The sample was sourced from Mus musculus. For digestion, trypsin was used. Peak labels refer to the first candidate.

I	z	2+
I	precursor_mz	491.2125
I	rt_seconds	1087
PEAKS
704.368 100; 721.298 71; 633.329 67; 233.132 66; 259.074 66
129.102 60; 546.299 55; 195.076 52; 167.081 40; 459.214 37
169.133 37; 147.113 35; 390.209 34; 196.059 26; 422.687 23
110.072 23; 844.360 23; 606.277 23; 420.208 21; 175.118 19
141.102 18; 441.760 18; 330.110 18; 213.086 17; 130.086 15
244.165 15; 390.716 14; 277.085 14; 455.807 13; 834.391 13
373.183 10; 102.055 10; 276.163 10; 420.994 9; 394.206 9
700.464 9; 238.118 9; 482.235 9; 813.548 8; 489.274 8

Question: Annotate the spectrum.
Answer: E immonium 102.055; y1-H2O+ 129.102; y1-NH3+ 130.086; y1+ 147.113; a2+ 233.132; y4+ 420.208; p-CH4SO++ 459.214; y6+ 606.277; y7+ 721.298; y8+ 834.391

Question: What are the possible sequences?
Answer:
  M[+15.9949]IDGESGEK	high
Apparently also in the isolation window: EM[+15.9949]ASGVNTR/2 at m/z 490.73, with y1+ 175.118; b2+ 277.085; y3+ 390.209; y5+ 546.299; y6+ 633.329; y7+ 704.368